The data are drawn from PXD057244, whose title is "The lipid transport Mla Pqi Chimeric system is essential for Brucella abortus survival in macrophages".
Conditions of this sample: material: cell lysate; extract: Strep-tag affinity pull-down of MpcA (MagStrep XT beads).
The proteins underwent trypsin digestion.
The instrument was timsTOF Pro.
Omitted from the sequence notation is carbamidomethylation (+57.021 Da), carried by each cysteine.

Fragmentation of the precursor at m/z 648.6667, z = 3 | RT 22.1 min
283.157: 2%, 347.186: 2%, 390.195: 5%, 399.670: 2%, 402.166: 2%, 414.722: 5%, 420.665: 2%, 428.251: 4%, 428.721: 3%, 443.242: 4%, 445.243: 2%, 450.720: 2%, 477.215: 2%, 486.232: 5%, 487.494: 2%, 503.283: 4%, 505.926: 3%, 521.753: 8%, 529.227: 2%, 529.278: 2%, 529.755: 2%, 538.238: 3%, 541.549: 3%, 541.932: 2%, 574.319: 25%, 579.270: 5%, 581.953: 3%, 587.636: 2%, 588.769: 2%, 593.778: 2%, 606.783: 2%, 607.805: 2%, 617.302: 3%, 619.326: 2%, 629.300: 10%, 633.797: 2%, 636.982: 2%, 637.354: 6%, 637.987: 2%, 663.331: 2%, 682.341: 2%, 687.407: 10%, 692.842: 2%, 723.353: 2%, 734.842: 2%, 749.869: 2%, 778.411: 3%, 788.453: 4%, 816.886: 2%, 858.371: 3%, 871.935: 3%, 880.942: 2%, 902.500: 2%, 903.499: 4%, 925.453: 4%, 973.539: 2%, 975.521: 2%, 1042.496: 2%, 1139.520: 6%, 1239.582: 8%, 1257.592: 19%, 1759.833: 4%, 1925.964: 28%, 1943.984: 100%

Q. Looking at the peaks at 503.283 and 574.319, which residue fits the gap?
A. The spacing of 71.036 matches alanine (A), whose residue mass is 71.037.

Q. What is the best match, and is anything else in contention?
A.
- ALKDAHGYDANTIALNEK, probability 99%

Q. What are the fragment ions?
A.
347.186	b7^2
390.195	y3
402.166	int DANT
428.251	b4
428.721	b8^2
443.242	y8-NH3^2
486.232	b9^2
503.283	y4
521.753	b10^2
574.319	y5
617.302	y11-H2O^2
619.326	b6-NH3
629.300	b12^2
687.407	y6
723.353	y13^2
749.869	y14-H2O^2
788.453	y7
871.935	y16-NH3^2
902.500	y8
973.539	y9
1042.496	b10
1139.520	b11-NH3
1239.582	b12-H2O
1257.592	b12
1759.833	y16
1943.984	parent

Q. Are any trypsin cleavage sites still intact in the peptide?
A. Missed cleavage count: 1; located after K3.

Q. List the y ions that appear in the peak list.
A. y3, y4, y5, y6, y7, y8, y9, y13 and y16.

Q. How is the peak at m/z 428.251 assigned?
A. The peak at m/z 428.251 belongs to b4, i.e. the first 4 residues (ALKD), charge 1+.

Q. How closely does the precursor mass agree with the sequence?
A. The calculated value is m/z 648.6656, and the resulting error is +1.8 ppm.